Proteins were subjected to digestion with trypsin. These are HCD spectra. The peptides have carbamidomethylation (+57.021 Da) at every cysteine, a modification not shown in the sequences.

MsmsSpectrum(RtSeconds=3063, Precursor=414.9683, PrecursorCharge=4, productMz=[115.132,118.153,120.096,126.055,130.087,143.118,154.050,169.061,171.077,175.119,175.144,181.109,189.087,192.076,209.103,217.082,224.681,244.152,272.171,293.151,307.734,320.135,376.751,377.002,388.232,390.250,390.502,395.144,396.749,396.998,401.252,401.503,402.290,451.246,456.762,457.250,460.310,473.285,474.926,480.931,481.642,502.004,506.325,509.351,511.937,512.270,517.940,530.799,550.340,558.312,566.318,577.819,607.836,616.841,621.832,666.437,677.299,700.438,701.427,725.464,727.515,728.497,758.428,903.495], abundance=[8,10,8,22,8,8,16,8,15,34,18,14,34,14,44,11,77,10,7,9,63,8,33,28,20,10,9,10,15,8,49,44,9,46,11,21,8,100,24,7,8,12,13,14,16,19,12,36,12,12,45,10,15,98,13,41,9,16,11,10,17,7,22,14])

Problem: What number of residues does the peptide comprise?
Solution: It contains 15 residues.

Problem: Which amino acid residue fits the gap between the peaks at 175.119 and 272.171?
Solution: gap=97.052; residue=proline (P); residue mass=97.053

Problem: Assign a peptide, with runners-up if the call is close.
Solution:
* SEAHTADGISIRFPR: 99%

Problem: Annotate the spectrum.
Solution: y1 175.119, y2 272.171, y6²⁺ 388.232, y8²⁺ 473.285, y9²⁺ 530.799, y10²⁺ 566.318, y11²⁺ 616.841, y12³⁺ 457.250, y13³⁺ 480.931, b2 217.082, y4-NH3 558.312, y6-NH3 758.428, y11-H2O²⁺ 607.836, a2 189.087

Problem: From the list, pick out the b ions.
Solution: b2.